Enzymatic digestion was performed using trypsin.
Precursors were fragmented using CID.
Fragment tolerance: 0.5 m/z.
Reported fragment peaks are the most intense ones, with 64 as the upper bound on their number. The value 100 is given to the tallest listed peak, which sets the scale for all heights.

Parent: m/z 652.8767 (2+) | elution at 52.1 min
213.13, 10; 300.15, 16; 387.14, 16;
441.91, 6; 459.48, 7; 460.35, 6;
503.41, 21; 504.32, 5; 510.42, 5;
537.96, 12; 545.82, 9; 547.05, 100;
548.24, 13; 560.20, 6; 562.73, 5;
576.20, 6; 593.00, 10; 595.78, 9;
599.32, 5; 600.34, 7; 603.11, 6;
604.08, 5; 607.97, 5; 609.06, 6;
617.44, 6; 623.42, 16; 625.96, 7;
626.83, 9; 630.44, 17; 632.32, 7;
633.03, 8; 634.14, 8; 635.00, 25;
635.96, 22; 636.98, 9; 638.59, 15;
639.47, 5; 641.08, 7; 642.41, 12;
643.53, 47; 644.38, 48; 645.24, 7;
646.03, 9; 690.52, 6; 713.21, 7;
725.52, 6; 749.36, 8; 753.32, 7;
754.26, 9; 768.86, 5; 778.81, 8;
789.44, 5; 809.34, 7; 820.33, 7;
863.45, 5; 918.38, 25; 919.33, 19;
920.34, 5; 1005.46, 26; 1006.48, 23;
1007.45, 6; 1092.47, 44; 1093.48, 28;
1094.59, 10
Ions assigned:
ion	m/z
y5 or y10^2	547.05
precursor-H2O^2	643.53
y10	1092.47
y10+i	1093.48
y9	1005.46
y9^2	503.41
b3	300.15
b2	213.13
y7	809.34
Candidate sequences:
- VISPVYVSLAEK, probability 99%
Modifications: none; Elemental formula: C61H101N13O18; Precursor mass error: +0.1 ppm